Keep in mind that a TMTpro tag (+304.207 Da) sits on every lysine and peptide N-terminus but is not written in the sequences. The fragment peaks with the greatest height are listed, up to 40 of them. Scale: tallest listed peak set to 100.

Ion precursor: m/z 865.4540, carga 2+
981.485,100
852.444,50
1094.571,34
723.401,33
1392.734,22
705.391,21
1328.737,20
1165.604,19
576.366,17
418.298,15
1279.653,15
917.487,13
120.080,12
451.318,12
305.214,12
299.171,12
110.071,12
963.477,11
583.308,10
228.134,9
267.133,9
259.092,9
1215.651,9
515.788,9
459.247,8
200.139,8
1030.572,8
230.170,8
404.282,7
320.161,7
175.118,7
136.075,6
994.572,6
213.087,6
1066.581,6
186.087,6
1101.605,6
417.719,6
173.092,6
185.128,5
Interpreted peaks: y2 (267.13), b1 (418.30), b3 (576.37), b4 (723.40), b5 (852.44), b6 (981.49), b7 (1094.57), b8 (1165.60), b9 (1279.65), b10 (1392.73), y3-H2O (320.16), b4-H2O (705.39), b6-CH4SO (917.49), b6-H2O (963.48), b7-CH4SO (1030.57), b8-CH4SO (1101.61), b9-CH4SO (1215.65), b10-CH4SO (1328.74), a7 (1066.58), internal AT (173.09), internal LA (185.13), internal AN (186.09), internal NL-CO (200.14), internal NL (228.13), internal EE (259.09), internal LAN (299.17), imm(F) (120.08), intact tag (305.21)
Call: LGTM[+15.9949]EELANLATF
How sure: 99%
Modifications: oxidation on M4
Chemical formula: C70[13C]7H125N15[15N]2O25S
Calculated monoisotopic mass: 1728.8929 Da
Error: +0.3 ppm
Bonds covered: 10 of 12
Source protein: 2,4-dienoyl-CoA reductase [(3E)-enoyl-CoA-producing], mitochondrial (Decr1, Q9CQ62)
Residues: 271-283
Species: Mus musculus
Measured neutral mass: 1728.893 Da
Termini: one end was not made by the enzyme

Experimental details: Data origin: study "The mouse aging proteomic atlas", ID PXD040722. Sample organism: Mus musculus. Conditions of this sample: strain: C57BL/6J; genotype: wild type; mixed in run: ages 6, 15, 24 and 30 months. Proteolysis was carried out with trypsin. The instrument used was Orbitrap Fusion Lumos.